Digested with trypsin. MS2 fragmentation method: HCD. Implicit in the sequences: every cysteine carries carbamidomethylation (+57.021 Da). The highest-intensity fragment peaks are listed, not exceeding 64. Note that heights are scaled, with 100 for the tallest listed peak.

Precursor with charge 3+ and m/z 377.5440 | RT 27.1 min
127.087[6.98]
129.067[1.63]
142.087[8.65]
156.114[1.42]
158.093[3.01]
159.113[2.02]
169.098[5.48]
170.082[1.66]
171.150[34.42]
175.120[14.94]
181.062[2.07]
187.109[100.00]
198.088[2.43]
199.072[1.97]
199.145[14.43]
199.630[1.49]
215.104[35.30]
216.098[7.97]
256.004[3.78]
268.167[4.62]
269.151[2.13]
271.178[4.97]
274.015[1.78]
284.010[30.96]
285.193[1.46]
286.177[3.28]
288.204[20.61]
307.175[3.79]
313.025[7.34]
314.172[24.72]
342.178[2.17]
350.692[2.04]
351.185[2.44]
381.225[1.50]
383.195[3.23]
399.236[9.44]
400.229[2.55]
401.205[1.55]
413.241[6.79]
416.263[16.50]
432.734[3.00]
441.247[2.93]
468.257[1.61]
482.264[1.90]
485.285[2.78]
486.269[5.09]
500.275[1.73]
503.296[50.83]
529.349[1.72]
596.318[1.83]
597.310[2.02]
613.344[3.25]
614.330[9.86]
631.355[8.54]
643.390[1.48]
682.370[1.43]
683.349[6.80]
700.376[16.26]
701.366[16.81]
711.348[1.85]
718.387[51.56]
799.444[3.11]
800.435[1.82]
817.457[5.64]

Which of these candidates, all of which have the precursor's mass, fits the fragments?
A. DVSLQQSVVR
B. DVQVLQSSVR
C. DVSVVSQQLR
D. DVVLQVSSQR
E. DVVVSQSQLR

Option E. Ion types: b and y; matched: 2 for A, 2 for B, 7 for C, 4 for D and 11 for E.

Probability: 99%
Labelled peaks:
- 187.109: a2
- 718.387: y6
- 503.296: y4
- 215.104: b2
- 171.150: internal VV-CO
- 314.172: b3
- 288.204: y2
- 701.366: y6-NH3
- 416.263: y3
- 700.376: y6-H2O
- 175.120: y1
- 199.145: internal VV
- 614.330: y5-NH3
- 399.236: y3-NH3
- 631.355: y5
- 216.098: internal SQ
- 413.241: b4
- 817.457: y7
- 486.269: y4-NH3
- 271.178: y2-NH3
- 307.175: y5-H2O 2+
- 286.177: a3
- 613.344: y5-H2O
- 799.444: y7-H2O
- 158.093: y1-NH3
- 485.285: y4-H2O
- 400.229: y7-H2O 2+
- 351.185: y6-NH3 2+
- 198.088: internal SQ-H2O
- 350.692: y6-H2O 2+
- 482.264: b5-H2O
- 800.435: y7-NH3
- 500.275: b5